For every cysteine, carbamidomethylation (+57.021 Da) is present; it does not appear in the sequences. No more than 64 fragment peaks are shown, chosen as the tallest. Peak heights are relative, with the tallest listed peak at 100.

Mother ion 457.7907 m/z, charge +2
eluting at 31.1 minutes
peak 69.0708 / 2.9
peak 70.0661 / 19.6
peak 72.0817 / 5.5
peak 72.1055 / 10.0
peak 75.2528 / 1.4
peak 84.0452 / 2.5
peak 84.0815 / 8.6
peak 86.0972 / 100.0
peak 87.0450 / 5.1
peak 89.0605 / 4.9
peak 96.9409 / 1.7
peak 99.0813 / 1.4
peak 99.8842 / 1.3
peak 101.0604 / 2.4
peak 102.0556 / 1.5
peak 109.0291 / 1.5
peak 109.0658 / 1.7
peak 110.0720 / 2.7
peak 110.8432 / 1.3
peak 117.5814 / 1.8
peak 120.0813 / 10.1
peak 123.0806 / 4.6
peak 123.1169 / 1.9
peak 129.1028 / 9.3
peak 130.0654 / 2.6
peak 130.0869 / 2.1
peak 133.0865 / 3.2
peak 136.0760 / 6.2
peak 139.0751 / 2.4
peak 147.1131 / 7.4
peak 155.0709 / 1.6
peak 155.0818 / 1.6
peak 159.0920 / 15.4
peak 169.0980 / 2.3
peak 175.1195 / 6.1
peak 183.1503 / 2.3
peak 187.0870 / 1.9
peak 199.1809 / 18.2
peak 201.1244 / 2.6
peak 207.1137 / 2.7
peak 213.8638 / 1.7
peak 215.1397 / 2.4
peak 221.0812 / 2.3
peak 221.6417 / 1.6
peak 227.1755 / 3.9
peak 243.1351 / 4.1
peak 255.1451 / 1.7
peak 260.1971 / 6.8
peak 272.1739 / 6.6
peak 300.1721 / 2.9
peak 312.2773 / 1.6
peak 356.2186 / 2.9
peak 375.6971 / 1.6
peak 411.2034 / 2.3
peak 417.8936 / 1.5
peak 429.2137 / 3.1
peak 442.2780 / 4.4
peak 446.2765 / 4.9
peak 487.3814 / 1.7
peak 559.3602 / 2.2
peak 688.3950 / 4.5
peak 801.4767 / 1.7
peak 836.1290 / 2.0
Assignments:
y1+ +K 147.1131
y2+ +L 260.1971
y3+ +W 446.2765
y4+ +L 559.3602
b2+ +LL 227.1755
b3+ +E 356.2186
y1-H2O+ 129.1028
y1-NH3+ 130.0869
a2+ 199.1809
internal-LE-CO 215.1397
internal-LE 243.1351
internal-LW-CO 272.1739
internal-LW 300.1721
internal-ELW-H2O 411.2034
internal-ELW 429.2137
imm E-H2O 84.0452
imm K-NH3 84.0815
imm L/I 86.0972
imm E 102.0556
imm W 159.0920
Leading candidate: LLELWLK (confident, 99%)
Mods: none | Theoretical neutral mass: 913.5637 Da | Share of listed intensity explained: 59% | Cleavages seen: 5 of 6 | Source protein: Uncharacterized protein (NITMOv2_1720, A0A0K2GB17) | Species: Nitrospira moscoviensis | Measured neutral mass: 913.567 Da

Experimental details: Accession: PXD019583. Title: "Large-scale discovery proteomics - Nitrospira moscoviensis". This one is from Nitrospira moscoviensis. Conditions of this sample: strain: M-1; genome: NZ_CP011801.1; material: cells; medium: NOB mineral salts medium with nitrite; setting: membrane bioreactor, steady state; extract: membrane protein fraction (DDM solubilised). Digestion was done with trypsin. Instrument for these spectra: Q Exactive.